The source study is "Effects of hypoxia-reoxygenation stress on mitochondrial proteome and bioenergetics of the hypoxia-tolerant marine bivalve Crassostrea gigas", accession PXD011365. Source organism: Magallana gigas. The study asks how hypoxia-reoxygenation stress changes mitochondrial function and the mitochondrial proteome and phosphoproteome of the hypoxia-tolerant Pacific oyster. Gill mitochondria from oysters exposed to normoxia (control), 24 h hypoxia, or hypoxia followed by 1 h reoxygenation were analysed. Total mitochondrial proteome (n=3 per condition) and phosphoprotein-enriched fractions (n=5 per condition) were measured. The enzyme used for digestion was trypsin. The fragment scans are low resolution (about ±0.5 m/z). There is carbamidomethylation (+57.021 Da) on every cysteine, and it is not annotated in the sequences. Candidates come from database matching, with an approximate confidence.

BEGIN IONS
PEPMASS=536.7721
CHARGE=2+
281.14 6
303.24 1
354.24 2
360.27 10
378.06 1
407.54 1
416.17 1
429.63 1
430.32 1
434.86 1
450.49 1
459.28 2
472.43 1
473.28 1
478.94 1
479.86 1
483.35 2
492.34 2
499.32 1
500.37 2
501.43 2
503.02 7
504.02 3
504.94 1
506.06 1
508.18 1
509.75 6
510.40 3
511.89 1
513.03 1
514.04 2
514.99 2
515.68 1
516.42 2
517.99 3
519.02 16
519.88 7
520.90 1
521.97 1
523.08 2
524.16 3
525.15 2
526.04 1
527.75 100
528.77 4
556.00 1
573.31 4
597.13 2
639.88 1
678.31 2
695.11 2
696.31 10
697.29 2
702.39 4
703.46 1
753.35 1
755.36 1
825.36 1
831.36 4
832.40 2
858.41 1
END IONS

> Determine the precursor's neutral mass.
The calculation (m/z − 1.00728) × 2 returns 1071.530 Da.

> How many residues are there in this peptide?
It contains 9 residues.

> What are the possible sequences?
QLEENVGQR - firm, 99%

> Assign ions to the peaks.
360.27  y3+
459.28  y4+
527.75  precursor-H2O++
573.31  y5+
696.31  b6-NH3+
697.29  b6-NH3+ isotope
702.39  y6+
703.46  y6+ isotope
831.36  y7+
832.40  y7+ isotope